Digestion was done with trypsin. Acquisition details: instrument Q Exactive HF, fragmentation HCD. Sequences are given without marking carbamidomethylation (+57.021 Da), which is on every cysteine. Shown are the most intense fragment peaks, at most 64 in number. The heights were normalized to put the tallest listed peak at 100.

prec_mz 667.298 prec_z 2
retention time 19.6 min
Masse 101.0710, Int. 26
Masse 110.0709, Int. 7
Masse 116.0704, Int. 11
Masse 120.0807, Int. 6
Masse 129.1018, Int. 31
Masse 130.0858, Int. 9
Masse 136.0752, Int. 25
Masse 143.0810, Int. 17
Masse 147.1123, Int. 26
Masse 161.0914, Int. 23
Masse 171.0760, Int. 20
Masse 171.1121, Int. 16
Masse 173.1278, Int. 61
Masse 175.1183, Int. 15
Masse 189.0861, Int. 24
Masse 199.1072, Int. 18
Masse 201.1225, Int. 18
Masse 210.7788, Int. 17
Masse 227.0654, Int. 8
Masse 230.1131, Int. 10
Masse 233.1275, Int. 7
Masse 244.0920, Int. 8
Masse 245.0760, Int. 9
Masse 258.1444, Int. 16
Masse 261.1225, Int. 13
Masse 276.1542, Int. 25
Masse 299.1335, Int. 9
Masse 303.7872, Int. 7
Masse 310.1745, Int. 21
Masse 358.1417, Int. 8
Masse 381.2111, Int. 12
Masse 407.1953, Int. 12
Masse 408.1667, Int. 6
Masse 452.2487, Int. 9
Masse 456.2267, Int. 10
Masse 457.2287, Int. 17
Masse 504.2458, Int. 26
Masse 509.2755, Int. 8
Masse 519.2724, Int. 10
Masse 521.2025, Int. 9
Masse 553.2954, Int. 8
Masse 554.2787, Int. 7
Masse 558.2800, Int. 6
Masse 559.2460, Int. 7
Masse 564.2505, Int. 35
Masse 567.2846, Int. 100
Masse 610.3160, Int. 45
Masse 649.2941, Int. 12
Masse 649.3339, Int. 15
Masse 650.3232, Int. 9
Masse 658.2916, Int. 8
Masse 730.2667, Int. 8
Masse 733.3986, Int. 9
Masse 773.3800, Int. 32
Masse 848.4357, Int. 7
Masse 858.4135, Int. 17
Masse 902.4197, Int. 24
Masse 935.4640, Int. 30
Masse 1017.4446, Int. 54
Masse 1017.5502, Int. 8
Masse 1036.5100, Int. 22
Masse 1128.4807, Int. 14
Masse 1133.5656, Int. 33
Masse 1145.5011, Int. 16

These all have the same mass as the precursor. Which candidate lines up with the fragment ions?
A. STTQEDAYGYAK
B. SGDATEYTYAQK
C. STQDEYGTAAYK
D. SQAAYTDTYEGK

Candidate C: STQDEYGTAAYK. Match counts for b and y ions: 4 for A, 5 for B, 11 for C and 1 for D.

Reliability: very high
Identified fragments: imm Q = 101.0710, y1-H2O = 129.1018, y1-NH3 = 130.0858, imm Y = 136.0752, y1 = 147.1123, a2 = 161.0914, b2-H2O = 171.0760, b2 = 189.0861, internal-GTA = 230.1131, b3-H2O = 299.1335, y2 = 310.1745, y3 = 381.2111, y4 = 452.2487, y5 = 553.2954, y10-H2O²⁺ = 564.2505, y6 = 610.3160, parent-H2O²⁺ = 658.2916, y7 = 773.3800, y8 = 902.4197, y9 = 1017.4446, y10-NH3 = 1128.4807, y10 = 1145.5011